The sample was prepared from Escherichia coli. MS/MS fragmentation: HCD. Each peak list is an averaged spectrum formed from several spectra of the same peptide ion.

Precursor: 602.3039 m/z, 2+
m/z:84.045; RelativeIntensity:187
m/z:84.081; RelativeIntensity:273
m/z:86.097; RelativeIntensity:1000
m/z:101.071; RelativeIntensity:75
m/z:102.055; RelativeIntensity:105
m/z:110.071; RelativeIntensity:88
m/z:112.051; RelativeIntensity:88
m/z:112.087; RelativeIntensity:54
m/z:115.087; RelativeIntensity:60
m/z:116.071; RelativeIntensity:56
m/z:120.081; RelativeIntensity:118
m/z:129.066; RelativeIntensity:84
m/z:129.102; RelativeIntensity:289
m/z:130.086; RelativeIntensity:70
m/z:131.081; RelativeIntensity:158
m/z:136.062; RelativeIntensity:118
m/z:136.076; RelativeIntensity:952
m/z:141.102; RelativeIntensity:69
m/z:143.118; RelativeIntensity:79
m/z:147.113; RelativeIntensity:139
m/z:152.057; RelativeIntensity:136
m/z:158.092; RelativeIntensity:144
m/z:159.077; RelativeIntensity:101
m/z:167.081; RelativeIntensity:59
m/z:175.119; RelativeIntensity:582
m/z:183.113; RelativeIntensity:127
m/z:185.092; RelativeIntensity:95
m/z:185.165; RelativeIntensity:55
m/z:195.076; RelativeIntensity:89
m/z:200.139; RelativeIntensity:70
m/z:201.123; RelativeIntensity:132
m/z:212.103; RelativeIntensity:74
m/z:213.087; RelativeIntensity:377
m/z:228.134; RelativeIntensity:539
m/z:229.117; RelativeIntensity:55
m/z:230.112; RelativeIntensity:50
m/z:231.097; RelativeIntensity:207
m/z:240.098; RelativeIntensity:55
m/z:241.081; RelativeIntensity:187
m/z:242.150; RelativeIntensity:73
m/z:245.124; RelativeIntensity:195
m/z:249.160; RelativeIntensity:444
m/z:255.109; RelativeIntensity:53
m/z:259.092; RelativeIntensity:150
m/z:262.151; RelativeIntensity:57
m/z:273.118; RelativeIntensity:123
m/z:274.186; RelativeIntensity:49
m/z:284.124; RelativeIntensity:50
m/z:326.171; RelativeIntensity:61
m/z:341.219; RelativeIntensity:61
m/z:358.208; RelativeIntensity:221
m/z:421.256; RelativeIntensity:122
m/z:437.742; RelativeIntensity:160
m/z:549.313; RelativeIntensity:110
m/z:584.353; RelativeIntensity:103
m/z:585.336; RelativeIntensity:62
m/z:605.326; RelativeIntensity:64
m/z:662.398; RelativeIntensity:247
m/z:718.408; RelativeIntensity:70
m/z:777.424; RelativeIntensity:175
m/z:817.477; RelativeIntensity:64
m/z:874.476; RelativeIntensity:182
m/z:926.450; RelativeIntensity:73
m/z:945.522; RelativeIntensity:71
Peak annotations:
mz,ion
84.045,imm E-H2O
86.097,imm L/I
101.071,imm Q
102.055,a1
112.087,imm R-NH3
120.081,imm F
158.092,y1-NH3
175.119,y1
231.097,a2
241.081,b2-H2O
259.092,b2
274.186,y2
284.124,internal APD
326.171,internal PDL
421.256,y3
437.742,y7²⁺
549.313,y4
662.398,y5
777.424,y6
874.476,y7
945.522,y8
Putative IDs:
  EEAPDLQFVR (99%)
Molecular formula: C53H82N14O18; Calculated mass: 1202.5932 Da; Share of listed intensity explained: 39%; Backbone bonds with an ion: 8 of 9